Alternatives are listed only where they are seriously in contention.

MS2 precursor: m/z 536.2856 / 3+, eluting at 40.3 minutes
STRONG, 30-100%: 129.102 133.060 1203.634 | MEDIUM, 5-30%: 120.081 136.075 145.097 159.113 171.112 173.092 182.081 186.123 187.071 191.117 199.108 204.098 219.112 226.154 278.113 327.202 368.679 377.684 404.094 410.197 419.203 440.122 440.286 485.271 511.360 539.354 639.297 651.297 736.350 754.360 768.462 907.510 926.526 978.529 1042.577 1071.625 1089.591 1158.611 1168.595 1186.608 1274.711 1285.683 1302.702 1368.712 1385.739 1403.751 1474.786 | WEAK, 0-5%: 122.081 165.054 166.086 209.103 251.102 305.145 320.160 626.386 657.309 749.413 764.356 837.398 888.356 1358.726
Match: TPKIVSGKDYNVTAN
ID confidence: 99%
Mods: none
Theoretical neutral mass: 1605.8362 Da
Source protein: L-lactate dehydrogenase A chain (LDHA, P00338)
Residues: 74-88
Precursor neutral mass: 1605.835 Da
Fragment matches: 133.060 = y(1) | 136.075 = Imm-Y | 145.097 = int TA-CO | 171.112 = a(2) | 173.092 = int TA | 186.123 = int GK | 187.071 = y(2)-NH3 | 199.108 = b(2) | 204.098 = y(2) | 226.154 = int PK | 278.113 = int YN | 305.145 = y(3) | 327.202 = b(3) | 440.286 = b(4) | 511.360 = a(5) | 539.354 = b(5) | 626.386 = b(6) | 926.526 = b(9) | 1089.591 = b(10) | 1186.608 = b(11)-NH3 | 1203.634 = b(11) | 1274.711 = a(12) | 1285.683 = b(12)-NH3 | 1302.702 = b(12) | 1385.739 = b(13)-H2O | 1403.751 = b(13) | 1474.786 = b(14)

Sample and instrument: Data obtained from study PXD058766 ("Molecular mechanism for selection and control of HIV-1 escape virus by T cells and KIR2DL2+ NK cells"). Organisms in this study: Homo sapiens and Human immunodeficiency virus 1. Recorded for this sample: strain: CD4.221-C*12:02; material: B lymphoblastoid cells; treatment: HIV-1 NL4-3 infection; genotype: virus wild type; time: 3 days post infection; extract: HLA class I peptides (W6/32 immunoprecipitation); fraction: odd fraction pool. The peptides were not produced by a protease digestion step. Acquisition instrument: Q Exactive HF.